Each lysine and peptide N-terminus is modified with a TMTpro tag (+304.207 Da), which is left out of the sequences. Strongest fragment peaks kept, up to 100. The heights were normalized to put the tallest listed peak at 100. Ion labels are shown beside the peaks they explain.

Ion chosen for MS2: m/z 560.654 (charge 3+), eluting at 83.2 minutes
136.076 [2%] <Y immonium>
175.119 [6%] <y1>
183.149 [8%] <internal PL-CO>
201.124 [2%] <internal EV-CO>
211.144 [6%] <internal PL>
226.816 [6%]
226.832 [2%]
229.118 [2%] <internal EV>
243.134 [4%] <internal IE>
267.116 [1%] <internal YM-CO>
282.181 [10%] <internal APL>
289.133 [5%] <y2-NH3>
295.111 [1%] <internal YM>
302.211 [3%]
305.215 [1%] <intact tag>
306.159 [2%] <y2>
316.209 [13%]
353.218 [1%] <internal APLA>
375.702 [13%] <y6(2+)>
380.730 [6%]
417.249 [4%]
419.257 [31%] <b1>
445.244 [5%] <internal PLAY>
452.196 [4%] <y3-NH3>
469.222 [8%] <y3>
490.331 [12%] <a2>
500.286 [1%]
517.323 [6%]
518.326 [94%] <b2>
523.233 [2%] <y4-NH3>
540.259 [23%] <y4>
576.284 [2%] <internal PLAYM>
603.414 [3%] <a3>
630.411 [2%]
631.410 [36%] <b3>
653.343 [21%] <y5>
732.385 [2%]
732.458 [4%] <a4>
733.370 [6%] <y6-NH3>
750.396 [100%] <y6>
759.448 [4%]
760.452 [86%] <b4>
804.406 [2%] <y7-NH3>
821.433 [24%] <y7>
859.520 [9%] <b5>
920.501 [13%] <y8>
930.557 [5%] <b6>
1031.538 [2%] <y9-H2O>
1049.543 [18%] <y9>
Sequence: NVIEVAPLAYMR
ID confidence: 99%
Modifications: only the fixed ones
Share of listed intensity explained: 92%
Backbone bonds with an ion: 11 of 11
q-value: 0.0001
Neutral mass: 1678.940 Da
Order not fixed by the main ion series: none

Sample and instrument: The protein sample was treated with trypsin for digestion. Instrument for these spectra: Orbitrap Fusion Lumos.